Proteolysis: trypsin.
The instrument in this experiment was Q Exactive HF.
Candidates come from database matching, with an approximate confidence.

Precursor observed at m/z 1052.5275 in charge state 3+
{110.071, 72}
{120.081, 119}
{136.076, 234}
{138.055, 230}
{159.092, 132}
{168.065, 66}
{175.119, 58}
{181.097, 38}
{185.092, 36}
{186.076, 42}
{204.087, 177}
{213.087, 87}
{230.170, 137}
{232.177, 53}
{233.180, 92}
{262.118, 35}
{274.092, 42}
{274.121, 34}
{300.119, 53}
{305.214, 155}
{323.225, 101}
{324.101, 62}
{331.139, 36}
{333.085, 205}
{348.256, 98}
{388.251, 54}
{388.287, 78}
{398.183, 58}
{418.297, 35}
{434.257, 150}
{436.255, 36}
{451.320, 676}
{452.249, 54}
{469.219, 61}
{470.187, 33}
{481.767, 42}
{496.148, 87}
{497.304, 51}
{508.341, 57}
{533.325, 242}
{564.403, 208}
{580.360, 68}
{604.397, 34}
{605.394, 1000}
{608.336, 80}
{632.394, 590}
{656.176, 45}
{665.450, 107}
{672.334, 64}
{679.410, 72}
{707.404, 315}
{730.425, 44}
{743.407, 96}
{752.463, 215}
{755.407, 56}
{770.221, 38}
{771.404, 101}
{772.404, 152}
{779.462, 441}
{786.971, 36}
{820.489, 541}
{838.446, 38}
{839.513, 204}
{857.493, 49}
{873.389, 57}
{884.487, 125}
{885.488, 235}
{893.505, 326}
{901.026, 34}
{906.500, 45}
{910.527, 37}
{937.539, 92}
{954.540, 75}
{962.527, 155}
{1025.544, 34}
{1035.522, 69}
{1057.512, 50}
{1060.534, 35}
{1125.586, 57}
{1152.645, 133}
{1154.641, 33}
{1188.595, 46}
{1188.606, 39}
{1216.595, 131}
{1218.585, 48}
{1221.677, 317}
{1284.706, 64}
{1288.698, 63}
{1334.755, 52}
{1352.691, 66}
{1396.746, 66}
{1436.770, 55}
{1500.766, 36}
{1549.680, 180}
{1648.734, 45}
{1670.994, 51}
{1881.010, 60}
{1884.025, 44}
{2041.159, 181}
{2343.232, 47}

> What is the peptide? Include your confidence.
{"[TMTpro]-EVVFNC[Carbamidomethyl]YC[Carbamidomethyl]GDVIGWTPDSSTIK[TMTpro]": "secure"}

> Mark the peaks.
* 120.08 = imm. F
* 136.08 = imm. Y
* 159.09 = imm. W
* 300.12 = internal-PDS
* 305.21 = whole tag
* 333.09 = internal-C[Carbamidomethyl]GD
* 434.26 = b1
* 451.32 = y1
* 496.15 = internal-YC[Carbamidomethyl]GD
* 533.33 = b2
* 564.40 = y2
* 604.40 = a3
* 632.39 = b3
* 665.45 = y3
* 779.46 = b4
* 839.51 = y5
* 893.51 = b5
* 954.54 = y6
* 1035.52 = b6-18
* 1152.65 = y8
* 1188.61 = a7
* 1216.60 = b7
Another precursor seems to contribute: [TMTpro]-M[Oxidation]YGVLPWNAFPGK[TMTpro]/2 at m/z 1052.58, with y2 508.34, y3 605.39, b3 672.33, y4 752.46, b4 771.40, b5 884.49, y6 937.54, b9 1352.69